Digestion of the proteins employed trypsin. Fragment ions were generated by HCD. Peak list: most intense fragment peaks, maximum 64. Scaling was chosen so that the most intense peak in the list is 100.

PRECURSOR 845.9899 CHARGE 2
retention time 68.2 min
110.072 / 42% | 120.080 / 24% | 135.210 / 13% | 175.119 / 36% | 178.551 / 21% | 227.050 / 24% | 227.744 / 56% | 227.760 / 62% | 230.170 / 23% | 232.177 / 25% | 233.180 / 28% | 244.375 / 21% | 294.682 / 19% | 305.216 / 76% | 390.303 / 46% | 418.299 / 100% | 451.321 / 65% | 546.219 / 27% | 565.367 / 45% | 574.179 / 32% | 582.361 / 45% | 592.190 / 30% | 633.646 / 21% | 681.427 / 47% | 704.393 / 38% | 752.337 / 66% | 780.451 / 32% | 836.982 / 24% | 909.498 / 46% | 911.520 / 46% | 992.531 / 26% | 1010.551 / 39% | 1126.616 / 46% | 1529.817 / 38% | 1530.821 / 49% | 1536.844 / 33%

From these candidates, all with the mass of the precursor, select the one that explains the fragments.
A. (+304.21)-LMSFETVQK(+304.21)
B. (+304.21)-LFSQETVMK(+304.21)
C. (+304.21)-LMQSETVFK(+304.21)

(+304.21)-LFSQETVMK(+304.21) (B). Matched b and y ions per candidate: 2 for A, 10 for B and 2 for C.

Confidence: very strong
Fragment annotation: 451.321 -> y1 +K(+304.21) | 582.361 -> y2 +M | 681.427 -> y3 +V | 911.520 -> y5 +ET | 1126.616 -> y7 +SQ | 418.299 -> b1 +(+304.21)-L | 565.367 -> b2 +F | 780.451 -> b4 +SQ | 909.498 -> b5 +E | 1010.551 -> b6 +T | 992.531 -> b6-H2O | 390.303 -> a1 | 836.982 -> prec-H2O++ | 120.080 -> imm. F | 305.216 -> intact tag